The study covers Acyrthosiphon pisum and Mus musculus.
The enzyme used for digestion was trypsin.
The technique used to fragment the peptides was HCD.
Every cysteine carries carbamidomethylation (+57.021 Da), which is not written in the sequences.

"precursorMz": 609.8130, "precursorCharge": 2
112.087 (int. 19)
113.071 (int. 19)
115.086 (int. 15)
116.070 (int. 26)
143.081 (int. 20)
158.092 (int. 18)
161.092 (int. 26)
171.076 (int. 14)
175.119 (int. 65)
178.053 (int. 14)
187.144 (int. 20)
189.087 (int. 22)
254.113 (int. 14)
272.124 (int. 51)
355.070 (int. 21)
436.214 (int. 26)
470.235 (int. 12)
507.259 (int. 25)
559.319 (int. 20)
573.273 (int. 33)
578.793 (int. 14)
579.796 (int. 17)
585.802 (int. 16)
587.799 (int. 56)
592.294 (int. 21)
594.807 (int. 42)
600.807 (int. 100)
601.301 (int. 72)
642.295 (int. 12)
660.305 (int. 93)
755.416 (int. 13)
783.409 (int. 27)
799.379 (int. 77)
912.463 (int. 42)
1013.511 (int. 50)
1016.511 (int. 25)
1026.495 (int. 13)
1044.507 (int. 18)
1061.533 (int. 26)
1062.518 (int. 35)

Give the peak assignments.
y1 +R (175.119) | y4 +SSS (436.214) | y5 +H (573.273) | y6 +S (660.305) | b2 +ST (189.087) | b5 +TIR (559.319) | b7 +SH (783.409) | b10 +SSS (1044.507) | y1-17 (158.092) | y6-18 (642.295) | y7-17 (799.379) | y8-17 (912.463) | y9-17 (1013.511) | y9-17^2 (507.259) | b2-18 (171.076) | b3-18 (272.124) | b9-18^2 (470.235) | b10-18 (1026.495) | a2 (161.092) | a7 (755.416) | a10 (1016.511) | precursor-18^2 (600.807) | precursor-17^2 (601.301) | R-17 immonium (112.087)

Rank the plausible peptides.
STTIRSHSSSR
Estimated confidence: confident, 99%